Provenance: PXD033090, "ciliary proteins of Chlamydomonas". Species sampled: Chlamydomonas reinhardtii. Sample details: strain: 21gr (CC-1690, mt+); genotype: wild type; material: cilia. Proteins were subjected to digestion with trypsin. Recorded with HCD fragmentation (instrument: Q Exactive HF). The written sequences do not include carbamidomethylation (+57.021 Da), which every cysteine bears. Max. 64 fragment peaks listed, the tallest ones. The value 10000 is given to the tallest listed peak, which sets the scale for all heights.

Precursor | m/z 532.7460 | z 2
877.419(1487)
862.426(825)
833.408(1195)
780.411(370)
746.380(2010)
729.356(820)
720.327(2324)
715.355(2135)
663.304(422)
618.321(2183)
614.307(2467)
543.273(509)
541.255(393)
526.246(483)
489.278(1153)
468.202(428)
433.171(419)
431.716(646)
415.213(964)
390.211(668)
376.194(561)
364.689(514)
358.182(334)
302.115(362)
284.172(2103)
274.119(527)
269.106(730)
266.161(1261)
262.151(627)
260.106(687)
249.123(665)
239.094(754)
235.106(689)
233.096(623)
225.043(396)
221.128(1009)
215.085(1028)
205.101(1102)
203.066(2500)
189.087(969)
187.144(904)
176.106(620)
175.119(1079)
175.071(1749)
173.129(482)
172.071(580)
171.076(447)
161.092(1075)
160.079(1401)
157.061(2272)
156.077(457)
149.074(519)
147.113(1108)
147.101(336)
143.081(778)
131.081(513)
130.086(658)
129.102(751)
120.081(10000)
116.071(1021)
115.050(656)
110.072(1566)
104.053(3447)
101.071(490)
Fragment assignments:
y1: 147.113
y2: 284.172
y3: 415.213
y4: 543.273
y5: 614.307
y6: 715.355
y6²⁺: 358.182
y7: 862.426
y7²⁺: 431.716
b2: 203.066
y1-H2O: 129.102
y1-NH3: 130.086
y2-H2O: 266.161
y4-NH3: 526.246
b4-H2O: 433.171
a2: 175.071
internal FT-CO: 221.128
internal FT: 249.123
internal QM: 260.106
internal MH: 269.106
internal AQMH: 468.202
immonium Q: 101.071
immonium M: 104.053
immonium H: 110.072
immonium F: 120.081
ID: SDFTAQMHK (confidence 99%)
Formula: C45H69N13O15S
Matched intensity: 53%
Bonds covered: 7 of 8
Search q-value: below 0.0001
Source protein: Dynein-1-beta heavy chain, flagellar inner arm I1 complex (DHC10, Q9MBF8)
Position in protein: 155-163
Neutral mass: 1063.477 Da
Stretches of unproven order: S1-D2
Further peaks fit a co-eluting peptide: STMQELNSR/2 at m/z 533.25, with y1 175.119, b2 189.087, y2 262.151, y3 376.194, y4 489.278, y5 618.321, y6 746.380, y7 877.419